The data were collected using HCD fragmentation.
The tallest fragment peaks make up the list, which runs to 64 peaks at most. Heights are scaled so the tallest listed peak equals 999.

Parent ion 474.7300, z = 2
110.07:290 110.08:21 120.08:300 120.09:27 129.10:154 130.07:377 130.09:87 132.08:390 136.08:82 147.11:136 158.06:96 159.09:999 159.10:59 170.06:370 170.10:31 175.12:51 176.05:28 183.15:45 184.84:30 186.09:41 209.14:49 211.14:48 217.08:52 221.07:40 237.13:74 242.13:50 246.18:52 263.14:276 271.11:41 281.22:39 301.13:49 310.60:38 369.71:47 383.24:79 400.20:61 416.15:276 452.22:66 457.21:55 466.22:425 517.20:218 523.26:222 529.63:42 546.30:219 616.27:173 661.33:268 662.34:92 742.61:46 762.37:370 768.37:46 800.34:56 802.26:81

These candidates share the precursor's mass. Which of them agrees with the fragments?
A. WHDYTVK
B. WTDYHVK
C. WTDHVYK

B

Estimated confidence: 90%
Labelled peaks:
- 159.09: imm(W)
- 466.22: precursor-NH3++
- 762.37: y6
- 110.07: imm(H)
- 416.15: int. DYH
- 661.33: y5
- 546.30: y4
- 517.20: int. TDYH
- 129.10: y1-H2O
- 147.11: y1
- 130.09: y1-NH3
- 136.08: imm(Y)
- 383.24: y3
- 237.13: int. HV
- 400.20: int. YHV
- 217.08: int. TD
- 246.18: y2
- 301.13: int. YH
- 209.14: int. HV-CO